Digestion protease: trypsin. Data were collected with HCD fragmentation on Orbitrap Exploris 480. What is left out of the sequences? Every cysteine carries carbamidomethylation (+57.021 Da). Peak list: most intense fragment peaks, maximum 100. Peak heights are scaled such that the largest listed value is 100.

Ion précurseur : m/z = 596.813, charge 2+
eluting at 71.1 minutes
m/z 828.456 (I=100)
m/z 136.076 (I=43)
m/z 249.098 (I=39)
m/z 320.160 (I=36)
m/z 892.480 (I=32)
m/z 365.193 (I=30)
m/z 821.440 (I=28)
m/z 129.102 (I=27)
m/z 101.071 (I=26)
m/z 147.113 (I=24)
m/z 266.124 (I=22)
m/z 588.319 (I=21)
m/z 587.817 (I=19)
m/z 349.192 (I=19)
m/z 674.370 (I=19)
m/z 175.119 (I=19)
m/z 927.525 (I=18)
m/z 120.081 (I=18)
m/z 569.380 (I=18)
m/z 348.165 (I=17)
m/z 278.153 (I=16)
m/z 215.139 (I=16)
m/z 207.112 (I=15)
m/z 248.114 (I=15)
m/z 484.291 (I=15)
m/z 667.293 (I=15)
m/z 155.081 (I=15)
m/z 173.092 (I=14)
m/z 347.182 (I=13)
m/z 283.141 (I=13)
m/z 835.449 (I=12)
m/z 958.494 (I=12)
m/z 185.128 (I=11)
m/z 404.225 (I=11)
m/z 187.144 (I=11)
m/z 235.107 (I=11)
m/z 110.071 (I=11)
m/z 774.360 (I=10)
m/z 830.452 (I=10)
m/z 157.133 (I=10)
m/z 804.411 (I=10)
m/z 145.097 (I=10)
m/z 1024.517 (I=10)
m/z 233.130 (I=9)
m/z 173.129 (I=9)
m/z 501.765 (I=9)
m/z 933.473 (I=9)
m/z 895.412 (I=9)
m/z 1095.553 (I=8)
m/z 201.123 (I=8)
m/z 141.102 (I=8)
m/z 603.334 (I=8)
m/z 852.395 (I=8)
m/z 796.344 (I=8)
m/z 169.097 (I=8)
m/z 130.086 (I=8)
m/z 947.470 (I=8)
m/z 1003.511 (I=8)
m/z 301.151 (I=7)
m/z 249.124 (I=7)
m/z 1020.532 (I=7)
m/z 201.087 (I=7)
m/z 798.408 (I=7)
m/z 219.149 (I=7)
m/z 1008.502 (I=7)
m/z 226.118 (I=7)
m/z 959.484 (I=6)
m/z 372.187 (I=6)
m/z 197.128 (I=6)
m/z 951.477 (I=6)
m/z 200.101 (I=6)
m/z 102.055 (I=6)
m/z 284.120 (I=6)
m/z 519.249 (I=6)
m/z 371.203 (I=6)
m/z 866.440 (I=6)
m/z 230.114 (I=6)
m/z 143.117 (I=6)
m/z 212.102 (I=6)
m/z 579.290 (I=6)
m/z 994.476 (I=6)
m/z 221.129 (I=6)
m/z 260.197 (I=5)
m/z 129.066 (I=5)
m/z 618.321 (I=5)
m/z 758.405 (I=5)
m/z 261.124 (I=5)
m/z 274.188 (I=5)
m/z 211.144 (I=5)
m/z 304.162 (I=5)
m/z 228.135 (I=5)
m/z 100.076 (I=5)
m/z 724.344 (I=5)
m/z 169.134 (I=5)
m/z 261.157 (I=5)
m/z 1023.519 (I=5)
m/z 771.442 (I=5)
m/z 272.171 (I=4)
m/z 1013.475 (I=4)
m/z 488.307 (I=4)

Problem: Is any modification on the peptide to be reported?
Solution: No, none to report.

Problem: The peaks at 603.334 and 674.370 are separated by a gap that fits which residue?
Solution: The spacing comes out at 71.036. That corresponds to alanine (A), residue mass 71.037.

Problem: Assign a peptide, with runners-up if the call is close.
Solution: ATQAFADEVLK (confident)

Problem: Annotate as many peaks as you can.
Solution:
immonium Q	101.071
immonium E	102.055
immonium F	120.081
y1-H2O	129.102
y1-NH3	130.086
a2	145.097
y1	147.113
b2-H2O	155.081
b2	173.092
y2	260.197
b3-H2O	283.141
b3	301.151
b4	372.187
y4	488.307
y9-H2O++	501.765
y5	603.334
y6	674.370
y7-NH3	804.411
y7	821.440
y8	892.480
y9-NH3	1003.511
y9	1020.532

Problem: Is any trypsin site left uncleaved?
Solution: No missed cleavages.